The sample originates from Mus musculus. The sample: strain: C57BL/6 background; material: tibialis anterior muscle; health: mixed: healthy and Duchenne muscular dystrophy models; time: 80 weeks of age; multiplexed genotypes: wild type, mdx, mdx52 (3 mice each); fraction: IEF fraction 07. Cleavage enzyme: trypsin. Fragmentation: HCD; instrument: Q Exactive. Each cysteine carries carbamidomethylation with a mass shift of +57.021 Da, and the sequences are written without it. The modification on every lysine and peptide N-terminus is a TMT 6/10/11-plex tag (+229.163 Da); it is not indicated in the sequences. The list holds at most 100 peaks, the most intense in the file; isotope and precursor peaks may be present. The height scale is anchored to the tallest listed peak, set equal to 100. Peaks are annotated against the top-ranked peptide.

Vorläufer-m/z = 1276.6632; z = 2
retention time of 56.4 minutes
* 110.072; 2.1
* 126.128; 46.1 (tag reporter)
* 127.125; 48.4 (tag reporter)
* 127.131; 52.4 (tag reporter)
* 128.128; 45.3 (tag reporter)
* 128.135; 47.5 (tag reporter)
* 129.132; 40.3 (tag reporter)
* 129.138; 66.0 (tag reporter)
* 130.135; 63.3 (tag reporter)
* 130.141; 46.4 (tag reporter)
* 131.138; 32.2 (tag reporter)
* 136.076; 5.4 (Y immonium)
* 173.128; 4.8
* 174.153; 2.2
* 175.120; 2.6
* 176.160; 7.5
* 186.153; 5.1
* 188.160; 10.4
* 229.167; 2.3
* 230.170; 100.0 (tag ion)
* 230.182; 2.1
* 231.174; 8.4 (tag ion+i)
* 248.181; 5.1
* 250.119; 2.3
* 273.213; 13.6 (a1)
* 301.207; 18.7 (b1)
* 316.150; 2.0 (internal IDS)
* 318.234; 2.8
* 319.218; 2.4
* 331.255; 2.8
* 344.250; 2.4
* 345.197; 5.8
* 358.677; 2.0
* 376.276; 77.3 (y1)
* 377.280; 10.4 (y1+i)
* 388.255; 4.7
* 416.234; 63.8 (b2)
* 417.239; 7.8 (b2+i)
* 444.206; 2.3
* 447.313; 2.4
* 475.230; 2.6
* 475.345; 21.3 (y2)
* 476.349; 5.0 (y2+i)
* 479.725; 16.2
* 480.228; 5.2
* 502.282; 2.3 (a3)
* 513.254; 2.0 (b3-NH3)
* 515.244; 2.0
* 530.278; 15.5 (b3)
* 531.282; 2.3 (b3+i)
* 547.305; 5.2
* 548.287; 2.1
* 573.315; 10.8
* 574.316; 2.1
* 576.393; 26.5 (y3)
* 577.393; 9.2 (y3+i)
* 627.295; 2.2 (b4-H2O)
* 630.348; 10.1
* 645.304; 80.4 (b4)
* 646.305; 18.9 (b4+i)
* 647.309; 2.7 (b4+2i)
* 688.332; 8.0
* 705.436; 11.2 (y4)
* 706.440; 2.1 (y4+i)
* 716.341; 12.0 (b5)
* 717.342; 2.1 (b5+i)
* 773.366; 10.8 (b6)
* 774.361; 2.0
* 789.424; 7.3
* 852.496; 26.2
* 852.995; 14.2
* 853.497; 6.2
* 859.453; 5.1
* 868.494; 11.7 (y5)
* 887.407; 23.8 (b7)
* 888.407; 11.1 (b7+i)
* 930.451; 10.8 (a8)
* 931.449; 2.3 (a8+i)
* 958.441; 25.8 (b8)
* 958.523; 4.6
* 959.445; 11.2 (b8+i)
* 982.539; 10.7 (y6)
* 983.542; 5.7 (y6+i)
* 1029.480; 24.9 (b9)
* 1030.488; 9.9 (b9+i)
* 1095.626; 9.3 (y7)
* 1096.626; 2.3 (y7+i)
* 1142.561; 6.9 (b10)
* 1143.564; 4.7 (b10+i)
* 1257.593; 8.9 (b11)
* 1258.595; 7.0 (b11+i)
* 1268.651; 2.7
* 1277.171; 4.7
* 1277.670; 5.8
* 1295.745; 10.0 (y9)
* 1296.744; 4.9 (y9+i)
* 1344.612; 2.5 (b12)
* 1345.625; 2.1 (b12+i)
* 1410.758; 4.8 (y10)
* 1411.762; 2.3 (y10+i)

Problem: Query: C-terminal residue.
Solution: The residue is lysine (K).

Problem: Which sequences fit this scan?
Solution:
- ADNDAGNAAIDSLLNYETVK [99%]

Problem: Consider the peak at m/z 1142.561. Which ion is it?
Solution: The ion b10 accounts for m/z 1142.561: the first 10 residues (ADNDAGNAAI), charge 1+.

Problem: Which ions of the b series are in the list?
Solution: b1, b2, b3, b4, b5, b6, b7, b8, b9, b10, b11 and b12.

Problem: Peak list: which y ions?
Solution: y1, y2, y3, y4, y5, y6, y7, y9 and y10.

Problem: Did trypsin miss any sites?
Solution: No site was missed.